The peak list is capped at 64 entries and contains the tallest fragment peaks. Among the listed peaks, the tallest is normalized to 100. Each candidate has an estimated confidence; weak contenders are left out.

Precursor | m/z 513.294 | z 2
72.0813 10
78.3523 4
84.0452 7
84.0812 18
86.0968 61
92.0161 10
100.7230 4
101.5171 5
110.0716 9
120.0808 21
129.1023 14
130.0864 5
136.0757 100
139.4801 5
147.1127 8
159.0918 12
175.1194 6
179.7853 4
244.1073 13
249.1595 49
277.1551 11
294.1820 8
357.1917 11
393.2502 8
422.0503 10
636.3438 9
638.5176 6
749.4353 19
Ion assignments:
  147.1127 y1 +K
  294.1820 y2 +F
  393.2502 y3 +V
  749.4353 y6 +IGW
  277.1551 b2 +YL
  129.1023 y1-H2O
  130.0864 y1-NH3
  249.1595 a2
  244.1073 internal GW
  357.1917 internal IGW
  72.0813 imm. V
  84.0812 imm. K-NH3
  86.0968 imm. L/I
  120.0808 imm. F
  136.0757 imm. Y
  159.0918 imm. W
Likeliest peptide: YLIGWVFK
P(correct): 0.99
Modifications: none; Molecular formula: C54H76N10O10; Monoisotopic mass: 1024.5746 Da; Bonds covered: 4 of 7; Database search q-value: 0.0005

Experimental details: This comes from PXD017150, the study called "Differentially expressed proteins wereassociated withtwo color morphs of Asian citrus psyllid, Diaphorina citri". Taxonomy: Diaphorina citri. The study compares protein profiles of blue and non-blue (gray and yellow) color morphs of the Asian citrus psyllid, which differ in flight capacity and in how efficiently they transmit the Huanglongbing-associated bacterium. It also asks how infection with that bacterium changes the abundance of immunity-related proteins in each morph. Digestion of the proteins employed trypsin. The experiment used Q Exactive as its mass spectrometer.